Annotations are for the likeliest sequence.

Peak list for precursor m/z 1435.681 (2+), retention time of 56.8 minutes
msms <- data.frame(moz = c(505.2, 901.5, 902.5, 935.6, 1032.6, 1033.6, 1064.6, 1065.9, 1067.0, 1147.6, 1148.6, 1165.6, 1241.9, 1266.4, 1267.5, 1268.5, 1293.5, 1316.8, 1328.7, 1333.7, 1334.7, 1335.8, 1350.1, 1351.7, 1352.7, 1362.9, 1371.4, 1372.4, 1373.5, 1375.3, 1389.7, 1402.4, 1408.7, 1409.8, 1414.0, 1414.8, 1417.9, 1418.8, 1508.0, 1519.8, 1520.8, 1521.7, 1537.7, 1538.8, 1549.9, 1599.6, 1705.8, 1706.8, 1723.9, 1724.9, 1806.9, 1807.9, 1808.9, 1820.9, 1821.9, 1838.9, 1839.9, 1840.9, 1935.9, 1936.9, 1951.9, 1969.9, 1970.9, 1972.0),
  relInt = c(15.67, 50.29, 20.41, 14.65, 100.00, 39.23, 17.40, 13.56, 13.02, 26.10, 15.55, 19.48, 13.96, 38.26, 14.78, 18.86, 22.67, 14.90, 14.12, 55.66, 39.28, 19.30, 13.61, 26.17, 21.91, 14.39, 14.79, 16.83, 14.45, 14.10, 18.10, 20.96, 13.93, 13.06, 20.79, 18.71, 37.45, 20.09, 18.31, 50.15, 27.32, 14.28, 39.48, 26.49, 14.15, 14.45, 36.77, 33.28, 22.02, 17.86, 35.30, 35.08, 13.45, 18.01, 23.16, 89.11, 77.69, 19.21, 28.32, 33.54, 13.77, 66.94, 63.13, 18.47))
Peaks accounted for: y4 (505.2) | y8 (901.5) | y9 +M (1032.6) | y11 +WD (1333.7) | y13 +SV (1519.8) | y15 +GE (1705.8) | y16 +T (1806.9) | y17 +E (1935.9) | y21 2+ (1241.9) | b7 (935.6) | b8 +E (1064.6) | b9 +T (1165.6) | b11 +GE (1351.7) | b13 +SV (1537.7) | b14 +W (1723.9) | b15 +D (1838.9) | b16 +M (1969.9) | b15-H2O (1820.9) | b15-NH3 (1821.9) | b16-H2O (1951.9) | y10 or b9-H2O (1147.6) | y8 M+1 (902.5) | y9 M+1 (1033.6) | y11 M+1 (1334.7) | b11 M+1 (1352.7) | b13 M+1 (1538.8) | y15 M+1 (1706.8) | b14 M+1 (1724.9) | y16 M+1 (1807.9) | b15 M+1 (1839.9) | y17 M+1 (1936.9) | b16 M+1 (1970.9)
Sequences that fit: {"KPYWFNVETGESVWDMPEAVAWTK": "confident"}
Mods: none | Molecular formula: C135H188N30O38S | Calculated mass: 2869.3422 Da | Bonds covered: 10 of 23 | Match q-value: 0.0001 | Protein: Zygote-specific Zys3 like protein (EZY9, A2PZC0) | Protein positions: 296-319 | Organism: Chlamydomonas reinhardtii

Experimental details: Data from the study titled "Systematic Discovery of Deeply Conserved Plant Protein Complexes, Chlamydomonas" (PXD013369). The sample comes from Chlamydomonas reinhardtii. Proteins were proteolysed with trypsin. Fragmentation was carried out by CID. Low-resolution MS/MS; allow 0.5 m/z on fragment masses.